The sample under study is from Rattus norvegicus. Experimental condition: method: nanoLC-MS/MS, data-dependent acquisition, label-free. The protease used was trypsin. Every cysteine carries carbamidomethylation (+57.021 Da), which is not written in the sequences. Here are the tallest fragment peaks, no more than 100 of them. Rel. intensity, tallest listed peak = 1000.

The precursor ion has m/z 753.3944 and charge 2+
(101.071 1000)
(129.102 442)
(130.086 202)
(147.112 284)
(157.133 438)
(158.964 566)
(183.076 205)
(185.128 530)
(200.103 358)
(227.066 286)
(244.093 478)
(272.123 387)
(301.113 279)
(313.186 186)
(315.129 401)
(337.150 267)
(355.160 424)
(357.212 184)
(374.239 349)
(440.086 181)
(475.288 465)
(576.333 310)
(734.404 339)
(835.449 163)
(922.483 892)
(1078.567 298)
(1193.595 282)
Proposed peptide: IAQDGVSTSATTNLK, firm, 99%
Modifications: none; Calculated mass: 1504.7733 Da; Precursor mass error: +0.6 ppm; Bond coverage: 10 of 14; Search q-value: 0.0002; Protein: Apolipoprotein B-100 (Apob, Q7TMA5); Location: 1615-1629; Neutral mass: 1504.774 Da; Residues whose order the peaks leave open: I1-A2, G5-V6, S9-A10, N13-L14
Peak identities: 101.07 is Q immonium, 129.10 is y1-H2O, 130.09 is y1-NH3, 147.11 is y1, 157.13 is a2, 185.13 is b2, 200.10 is AQ internal, 244.09 is QD internal, 272.12 is DGV internal, 301.11 is QDG internal, 313.19 is b3, 315.13 is AQD internal, 357.21 is y3-NH3, 374.24 is y3, 475.29 is y4, 576.33 is y5, 734.40 is y7, 835.45 is y8, 922.48 is y9, 1078.57 is y11, 1193.60 is y12